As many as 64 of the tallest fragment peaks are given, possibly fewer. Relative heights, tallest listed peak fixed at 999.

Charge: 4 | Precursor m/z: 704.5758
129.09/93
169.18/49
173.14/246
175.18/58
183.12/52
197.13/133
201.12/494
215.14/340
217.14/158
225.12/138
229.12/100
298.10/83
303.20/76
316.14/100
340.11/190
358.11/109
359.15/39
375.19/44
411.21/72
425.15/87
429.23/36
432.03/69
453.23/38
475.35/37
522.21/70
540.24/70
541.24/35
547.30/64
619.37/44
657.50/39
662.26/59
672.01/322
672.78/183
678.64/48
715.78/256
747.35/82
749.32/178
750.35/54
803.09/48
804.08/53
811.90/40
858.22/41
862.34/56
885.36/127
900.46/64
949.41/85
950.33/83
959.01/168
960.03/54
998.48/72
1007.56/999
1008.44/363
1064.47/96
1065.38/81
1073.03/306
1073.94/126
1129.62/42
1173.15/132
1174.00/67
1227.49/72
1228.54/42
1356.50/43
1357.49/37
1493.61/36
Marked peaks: y1 +R at 175.18, y2 +K at 303.20, y4 +DE at 547.30, y5 +D at 662.26, y6 +S at 749.32, y6^2 at 375.19, y7 +L at 862.34, y8 +S at 949.41, y8^2 at 475.35, y9 +D at 1064.47, y10 +Y at 1227.49, y11 +E at 1356.50, y11^2 at 678.64, y12 +H at 1493.61, y12^2 at 747.35, y13^2 +E at 811.90, y14^2 +F at 885.36, y15^2 +F at 959.01, y16^2 +P at 1007.56, y16^3 at 672.01, y17^2 +M at 1073.03, y17^3 at 715.78, y18^2 +I at 1129.62, y19^2 +S at 1173.15, b3 +ELD at 358.11, y16-H2O^2 at 998.48, b2-H2O at 225.12, b3-H2O at 340.11, b5-H2O at 540.24, a2 at 215.14, y6 isotope at 750.35, y9 isotope at 1065.38, y10 isotope at 1228.54, y11 isotope at 1357.49
Shortlist:
#1 ELDISIMPFFEHEYDSLSDDEKR (confidence 99%)
PTMs: none | Chemical formula: C124H183N29O44S | Theoretical neutral mass: 2814.2694 Da | Error: +1.7 ppm | Intensity explained: 59% | Bond coverage: 19 of 22 | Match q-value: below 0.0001 | Precursor neutral mass: 2814.274 Da | Stretches of unproven order: E1-D3, D20-E21

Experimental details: The protein sample was treated with trypsin for digestion. Fragment spectra were generated by HCD and measured on Orbitrap Fusion. MS2 resolution: low (0.5 m/z tolerance).